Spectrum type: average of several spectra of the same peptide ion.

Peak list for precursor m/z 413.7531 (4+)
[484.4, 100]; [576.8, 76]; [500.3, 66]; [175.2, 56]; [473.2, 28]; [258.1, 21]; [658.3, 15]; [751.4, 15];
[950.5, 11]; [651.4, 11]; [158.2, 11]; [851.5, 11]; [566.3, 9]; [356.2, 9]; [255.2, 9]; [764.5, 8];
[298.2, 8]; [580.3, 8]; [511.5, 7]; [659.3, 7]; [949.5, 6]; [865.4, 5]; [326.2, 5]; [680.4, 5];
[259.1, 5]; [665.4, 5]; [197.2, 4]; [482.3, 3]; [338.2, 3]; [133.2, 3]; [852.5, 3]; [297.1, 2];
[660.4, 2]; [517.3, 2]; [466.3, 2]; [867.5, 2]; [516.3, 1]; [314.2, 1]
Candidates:
  RPFVWVVRPNLIR - fairly confident
Modified residues: none
Calculated mass: 1650.9834 Da
Intensity explained: 49%
Bond coverage: 3 of 12
Order not shown by the fragments: R1-V4, W5-P9, N10-I12
Matched peaks: y1-NH3 158.2, y1 175.2, y4 2+ 258.1, b4-H2O 482.3, b4 500.3, y9 2+ 576.8, a5 658.3, y6-NH3 751.4, y8-NH3 949.5

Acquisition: Origin (species): Zea mays. MS/MS fragmentation: HCD. Low-resolution MS/MS; allow 0.5 m/z on fragment masses.